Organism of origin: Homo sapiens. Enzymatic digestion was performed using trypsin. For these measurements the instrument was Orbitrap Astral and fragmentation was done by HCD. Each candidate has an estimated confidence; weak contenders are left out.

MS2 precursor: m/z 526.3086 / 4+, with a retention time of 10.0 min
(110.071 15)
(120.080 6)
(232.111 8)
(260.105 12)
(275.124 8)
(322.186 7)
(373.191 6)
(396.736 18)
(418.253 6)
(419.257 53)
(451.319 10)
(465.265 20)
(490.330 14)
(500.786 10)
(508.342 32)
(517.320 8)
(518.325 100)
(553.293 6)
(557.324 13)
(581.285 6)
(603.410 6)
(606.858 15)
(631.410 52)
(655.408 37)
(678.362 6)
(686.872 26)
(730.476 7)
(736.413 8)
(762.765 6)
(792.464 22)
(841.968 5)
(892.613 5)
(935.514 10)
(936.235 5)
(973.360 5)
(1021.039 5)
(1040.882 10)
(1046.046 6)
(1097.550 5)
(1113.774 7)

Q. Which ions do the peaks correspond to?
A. 518.325 is b(2), 419.257 is b(1), 631.410 is b(3), 655.408 is y(3), 508.342 is y(2), 686.872 is y(9)++, 792.464 is y(4), 465.265 is y(5)++, 396.736 is y(4)++, 606.858 is y(8)++, 110.071 is imm(H), 490.330 is a(2), 557.324 is y(7)++, 260.105 is int. VC[+57.0215], 451.319 is y(1), 500.786 is y(6)++, 736.413 is y(10)++, 232.111 is int. VC[+57.0215]-CO, 275.124 is int. HH, 730.476 is b(4), 322.186 is int. LAH, 678.362 is y(9)-NH3++, 603.410 is a(3), 120.080 is imm(F), 373.191 is int. LVC[+57.0215]

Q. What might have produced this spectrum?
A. [+304.2071]-NVLVC[+57.0215]VLAHHFGK[+304.2071]
Confidence: high

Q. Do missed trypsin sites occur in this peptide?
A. No.

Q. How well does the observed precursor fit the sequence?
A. theoretical_mz=526.3102; error=-3.0 ppm.

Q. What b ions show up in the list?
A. b1, b2, b3 and b4.

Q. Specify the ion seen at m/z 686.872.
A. The peak at m/z 686.872 comes from y(9)++, that is, the last 9 residues (CVLAHHFGK), charge 2+.